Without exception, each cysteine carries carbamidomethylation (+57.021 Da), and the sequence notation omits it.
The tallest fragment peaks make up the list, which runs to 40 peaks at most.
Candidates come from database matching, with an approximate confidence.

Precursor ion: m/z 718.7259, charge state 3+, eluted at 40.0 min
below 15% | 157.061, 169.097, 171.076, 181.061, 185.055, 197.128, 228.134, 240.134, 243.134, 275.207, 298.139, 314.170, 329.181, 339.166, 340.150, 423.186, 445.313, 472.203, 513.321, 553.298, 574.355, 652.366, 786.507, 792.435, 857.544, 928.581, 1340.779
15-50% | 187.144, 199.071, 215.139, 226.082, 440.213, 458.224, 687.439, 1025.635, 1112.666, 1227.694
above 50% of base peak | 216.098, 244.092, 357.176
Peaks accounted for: 275.207 [y2 +KK], 445.313 [y4 +AV], 574.355 [y5 +E], 687.439 [y6 +L], 786.507 [y7 +V], 857.544 [y8 +A], 928.581 [y9 +A], 1025.635 [y10 +P], 513.321 [y10++], 1112.666 [y11 +S], 1227.694 [y12 +D], 1340.779 [y13 +L], 792.435 [y15++ +NE], 244.092 [b2 +NE], 357.176 [b3 +L], 458.224 [b4 +T], 226.082 [b2-H2O], 339.166 [b3-H2O], 340.150 [b3-NH3], 440.213 [b4-H2O], 553.298 [b5-H2O], 216.098 [a2], 329.181 [a3], 169.097 [int(PA)], 187.144 [int(LT-CO)], 197.128 [int(LT-H2O)], 215.139 [int(LT)], 228.134 [int(IN)], 240.134 [int(PAA)], 243.134 [int(EL)], 314.170 [int(LEA)], 472.203 [int(NELD)]
Proposed sequence: NELTINELDSPAAVLEAVKK (confident, 99%)
Modified residues: none
Chemical formula: C94H160N24O33
Calculated mass: 2153.1580 Da
Precursor error: -1.0 ppm
Share of listed intensity explained: 90%
Source protein: Extracellular solute-binding protein family 3 (Cthe_2789, A3DJ59)
Protein positions: 178-197
Taxon: Acetivibrio thermocellus
Measured neutral mass: 2153.156 Da
Order not shown by the fragments: N1-E2, N6-E7, A17-V18

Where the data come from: Conditions of this sample: organism: SEM1b microbial consortium (Ruminiclostridium thermocellum, Coprothermobacter proteolyticus, Methanothermobacter thermautotrophicus and others); material: cells from culture; medium: spruce cellulose medium; time: 13 h. The protease here was trypsin. MS/MS on Q Exactive, fragmentation by HCD.